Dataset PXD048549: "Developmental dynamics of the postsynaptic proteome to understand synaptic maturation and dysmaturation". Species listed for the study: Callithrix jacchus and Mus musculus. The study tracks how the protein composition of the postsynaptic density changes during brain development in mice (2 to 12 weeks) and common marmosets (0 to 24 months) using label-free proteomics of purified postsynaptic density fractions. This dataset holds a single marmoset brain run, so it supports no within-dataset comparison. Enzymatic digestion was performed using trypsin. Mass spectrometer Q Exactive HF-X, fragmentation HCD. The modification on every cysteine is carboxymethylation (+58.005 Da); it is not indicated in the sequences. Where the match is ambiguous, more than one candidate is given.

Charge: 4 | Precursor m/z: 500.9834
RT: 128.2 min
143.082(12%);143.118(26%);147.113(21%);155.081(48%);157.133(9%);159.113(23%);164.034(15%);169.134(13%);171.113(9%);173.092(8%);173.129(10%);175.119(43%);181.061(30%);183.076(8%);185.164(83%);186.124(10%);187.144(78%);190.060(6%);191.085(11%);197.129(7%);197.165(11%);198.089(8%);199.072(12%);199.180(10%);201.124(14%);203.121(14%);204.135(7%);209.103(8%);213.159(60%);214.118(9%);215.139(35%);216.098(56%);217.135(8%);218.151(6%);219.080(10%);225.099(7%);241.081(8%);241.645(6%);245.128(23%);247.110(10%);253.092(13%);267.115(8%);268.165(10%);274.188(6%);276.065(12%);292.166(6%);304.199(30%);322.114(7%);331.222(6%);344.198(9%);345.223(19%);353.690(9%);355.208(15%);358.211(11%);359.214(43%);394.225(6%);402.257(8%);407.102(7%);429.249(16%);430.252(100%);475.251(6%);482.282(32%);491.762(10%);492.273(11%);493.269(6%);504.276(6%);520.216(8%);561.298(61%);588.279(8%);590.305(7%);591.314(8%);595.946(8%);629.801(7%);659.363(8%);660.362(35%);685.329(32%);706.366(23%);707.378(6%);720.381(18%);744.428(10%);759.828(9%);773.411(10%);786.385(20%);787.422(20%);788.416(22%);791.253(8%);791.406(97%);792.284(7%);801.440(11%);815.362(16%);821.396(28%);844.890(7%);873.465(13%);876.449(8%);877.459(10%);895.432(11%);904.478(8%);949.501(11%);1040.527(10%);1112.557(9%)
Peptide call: SQPGLCNMYKDSHHAVR (very high, 99%)
Modifications: only the fixed ones
Error: +2.6 ppm
Share of listed intensity explained: 16%
Bonds covered: 11 of 16
Protein match: Myelin basic protein (MBP, A0A5F4WE24)
Organism: Callithrix jacchus
Neutral mass: 1999.904 Da
Stretches of unproven order: S1-Q2, G4-L5, C6-M8, S12-H13
Annotation: {"175.119": "y_1", "274.188": "y_2", "345.223": "y_3", "482.282": "y_4", "241.645": "y_4 2+", "706.366": "y_6", "353.690": "y_6 2+", "821.396": "y_7", "949.501": "y_8", "475.251": "y_8 2+", "1112.557": "y_9", "759.828": "y_12 2+", "844.890": "y_14 2+", "595.946": "y_15 3+", "216.098": "b_2", "198.089": "b_2-H2O", "199.072": "b_2-NH3"}